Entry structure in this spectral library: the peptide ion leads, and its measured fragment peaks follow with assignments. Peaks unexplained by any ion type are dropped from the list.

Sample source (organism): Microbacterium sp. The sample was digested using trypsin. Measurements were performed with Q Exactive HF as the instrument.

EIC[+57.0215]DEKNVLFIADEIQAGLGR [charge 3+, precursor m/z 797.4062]
175.119=20 "y1"
185.129=11 "internal IA"
187.071=11 "internal AD"
214.119=5 "internal NV"
215.114=9 "y2-NH3"
215.138=39 "a2"
225.122=9 "b2-H2O"
232.141=31 "y2"
233.165=27 "internal LF-CO"
242.150=6 "internal IQ"
243.133=14 "b2"
245.077=16 "internal DE"
261.160=19 "internal LF"
276.063=8 "internal C[+57.0215]D"
300.155=10 "internal IAD"
316.115=13 "internal ADE"
345.226=13 "y3"
385.155=14 "b3-H2O"
402.246=48 "y4"
405.109=7 "internal C[+57.0215]DE"
429.198=11 "internal IADE"
447.223=6 "internal FIAD"
455.299=8 "internal KNVL"
473.284=58 "y5"
500.183=8 "b4-H2O"
584.319=19 "y6-NH3"
601.341=72 "y6"
629.226=5 "b5-H2O"
647.240=6 "b5"
714.426=50 "y7"
825.456=8 "y8-H2O"
843.471=32 "y8"
871.358=10 "b7-H2O"
889.369=11 "b7"
958.496=84 "y9"
970.434=14 "b8-H2O"
988.442=27 "b8"
1011.518=6 "y10-H2O"
1029.533=100 "y10"
1083.516=9 "b9-H2O"
1101.523=26 "b9"
1142.616=28 "y11"
1230.580=9 "b10-H2O"
1248.593=25 "b10"
1289.688=25 "y12"
1402.763=5 "y13"
P(correct): 0.99

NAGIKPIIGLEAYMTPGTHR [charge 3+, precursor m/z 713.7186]
158.093=54 "a2"
171.113=9 "internal GI"
175.119=47 "y1"
186.088=56 "b2"
243.108=38 "b3"
328.198=10 "a4"
356.193=13 "b4"
567.301=100 "y5"
668.350=50 "y6"
694.419=10 "b7"
799.389=71 "y7"
962.453=34 "y8"
1033.489=31 "y9"
1162.535=12 "y10"
P(correct): 0.99

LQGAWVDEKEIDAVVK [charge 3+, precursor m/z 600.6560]
129.102=67 "y1-H2O"
130.087=30 "y1-NH3"
147.113=61 "y1"
159.092=100 "imm(W)"
225.124=58 "b2-NH3"
228.171=4 "y2-H2O"
242.150=40 "b2"
246.182=48 "y2"
257.125=5 "internal QGA"
299.171=7 "b3"
315.146=30 "internal GAW"
399.226=5 "internal IDAV"
416.286=25 "y4"
531.310=7 "y5"
901.539=8 "y8"
1030.572=15 "y9"
1145.605=38 "y10"
1244.668=15 "y11"
P(correct): 0.99